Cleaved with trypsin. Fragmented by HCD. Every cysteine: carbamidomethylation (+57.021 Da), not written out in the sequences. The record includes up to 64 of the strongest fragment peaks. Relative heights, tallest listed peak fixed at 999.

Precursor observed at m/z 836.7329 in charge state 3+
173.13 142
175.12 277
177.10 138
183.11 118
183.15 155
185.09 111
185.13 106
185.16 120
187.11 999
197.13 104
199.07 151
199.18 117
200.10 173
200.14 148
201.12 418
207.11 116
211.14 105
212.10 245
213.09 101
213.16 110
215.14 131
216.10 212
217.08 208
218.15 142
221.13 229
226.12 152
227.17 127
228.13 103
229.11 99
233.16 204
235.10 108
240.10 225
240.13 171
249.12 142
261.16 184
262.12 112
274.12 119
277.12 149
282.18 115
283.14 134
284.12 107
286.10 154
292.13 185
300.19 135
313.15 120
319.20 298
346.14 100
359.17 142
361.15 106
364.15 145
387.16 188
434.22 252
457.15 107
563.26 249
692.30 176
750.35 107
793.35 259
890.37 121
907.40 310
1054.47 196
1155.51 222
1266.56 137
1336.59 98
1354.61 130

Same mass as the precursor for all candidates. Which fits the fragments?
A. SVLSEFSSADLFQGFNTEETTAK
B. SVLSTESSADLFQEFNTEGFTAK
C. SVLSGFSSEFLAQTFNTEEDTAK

Candidate C.

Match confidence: secure
Ion assignments:
m/z 187.11: b(2)+
m/z 201.12: y(2)-NH3+
m/z 907.40: y(8)+
m/z 319.20: y(3)+
m/z 793.35: y(7)+
m/z 434.22: y(4)+
m/z 563.26: y(5)+
m/z 1155.51: y(10)+
m/z 1054.47: y(9)+
m/z 292.13: internal SGF
m/z 692.30: y(6)+
m/z 200.14: y(2)-H2O+
m/z 364.15: internal SEF
m/z 218.15: y(2)+
m/z 1266.56: y(11)-NH3+
m/z 300.19: b(3)+
m/z 1354.61: y(12)+
m/z 890.37: y(8)-NH3+
m/z 274.12: internal SGF-H2O
m/z 282.18: b(3)-H2O+
m/z 346.14: internal SEF-H2O
m/z 1336.59: y(12)-H2O+